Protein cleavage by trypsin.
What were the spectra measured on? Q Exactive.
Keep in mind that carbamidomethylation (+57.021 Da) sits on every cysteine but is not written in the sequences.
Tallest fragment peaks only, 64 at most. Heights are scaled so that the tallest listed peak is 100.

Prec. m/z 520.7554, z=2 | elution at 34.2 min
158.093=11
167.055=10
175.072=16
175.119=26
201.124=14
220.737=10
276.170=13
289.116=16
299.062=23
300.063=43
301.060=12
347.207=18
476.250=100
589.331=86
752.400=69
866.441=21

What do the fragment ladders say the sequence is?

Precursor m/z 520.7554, charge 2+, neutral mass 1039.496 Da.

y ions in order from the C-terminus, measured from water plus a proton (19.018):
y1 175.119: +156.101 = R
y2 276.170: +101.051 = T
y3 347.207: +71.037 = A
y4 476.250: +129.043 = E
y5 589.331: +113.081 = L/I
y6 752.400: +163.069 = Y
y7 866.441: +114.041 = N
Delta (MH+ - last y): 174.06 = a gap consistent with S + S

b ions, from the N-terminus, starting at a proton (1.007):
b2 175.072: +174.065 = a gap consistent with S + S
b3 289.116: +114.044 = N

Result: [174.065]NYLEATR, incomplete where a mass is shown. Read L as L or I.

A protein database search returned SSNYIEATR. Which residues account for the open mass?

174.065 = SS (calculated 174.064)
The whole peptide comes to 1039.493 Da, against 1039.496 measured.

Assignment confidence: confident
Explained peaks:
  476.250 y4
  589.331 y5
  752.400 y6
  175.119 y1
  866.441 y7
  347.207 y3
  175.072 b2
  289.116 b3
  276.170 y2
  158.093 y1-NH3